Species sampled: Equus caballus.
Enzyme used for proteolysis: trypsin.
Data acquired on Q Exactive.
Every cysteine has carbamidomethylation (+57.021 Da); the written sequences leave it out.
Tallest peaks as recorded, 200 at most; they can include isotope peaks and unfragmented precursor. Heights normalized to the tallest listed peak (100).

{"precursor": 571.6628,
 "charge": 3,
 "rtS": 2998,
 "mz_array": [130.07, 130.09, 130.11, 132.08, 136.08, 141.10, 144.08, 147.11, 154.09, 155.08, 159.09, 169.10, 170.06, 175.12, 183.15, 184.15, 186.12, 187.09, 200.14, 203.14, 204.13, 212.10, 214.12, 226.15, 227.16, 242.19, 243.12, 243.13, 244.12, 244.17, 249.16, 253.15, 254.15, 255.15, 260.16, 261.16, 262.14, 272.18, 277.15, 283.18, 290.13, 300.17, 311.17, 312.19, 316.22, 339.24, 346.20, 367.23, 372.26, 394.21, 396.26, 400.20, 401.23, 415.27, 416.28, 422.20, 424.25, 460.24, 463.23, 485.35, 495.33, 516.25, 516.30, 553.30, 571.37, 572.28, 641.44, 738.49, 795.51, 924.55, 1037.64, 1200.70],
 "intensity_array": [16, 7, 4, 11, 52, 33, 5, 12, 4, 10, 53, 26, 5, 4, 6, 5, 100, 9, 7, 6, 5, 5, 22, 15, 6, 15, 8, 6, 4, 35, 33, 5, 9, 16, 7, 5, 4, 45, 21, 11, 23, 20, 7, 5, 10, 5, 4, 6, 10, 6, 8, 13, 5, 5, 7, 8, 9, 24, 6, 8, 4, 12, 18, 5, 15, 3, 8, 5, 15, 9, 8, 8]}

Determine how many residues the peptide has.
Its length is 15 residues.

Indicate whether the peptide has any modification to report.
No modifications to list.

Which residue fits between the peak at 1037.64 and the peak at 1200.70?
The gap equals 163.06 and corresponds to tyrosine (Y), which has a residue mass of 163.06.

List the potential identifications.
NVWIYLEGPGVIKPK [99%]

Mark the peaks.
| m/z | ion |
|---|---|
| 130.09 | y1-NH3+ |
| 136.08 | immonium Y |
| 147.11 | y1+ |
| 155.08 | GP internal |
| 159.09 | immonium W |
| 186.12 | a2+ |
| 212.10 | GPG internal |
| 214.12 | b2+ |
| 226.15 | y2-H2O+ |
| 242.19 | IK internal |
| 243.13 | LE internal |
| 244.17 | y2+ |
| 249.16 | IY-CO internal |
| 254.15 | PGV internal |
| 272.18 | WI-CO internal |
| 277.15 | IY internal |
| 300.17 | WI internal |
| 311.17 | GPGV internal |
| 339.24 | IKP internal |
| 367.23 | PGVI internal |
| 372.26 | y3+ |
| 400.20 | b3+ |
| 463.23 | WIY internal |
| 485.35 | y4+ |
| 495.33 | PGVIK internal |
| 641.44 | y6+ |
| 738.49 | y7+ |
| 795.51 | y8+ |
| 924.55 | y9+ |
| 1037.64 | y10+ |
| 1200.70 | y11+ |

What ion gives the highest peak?
Ion: a2+. m/z: 186.12. Corresponds to the first 2 residues (NV), charge 1+, minus CO.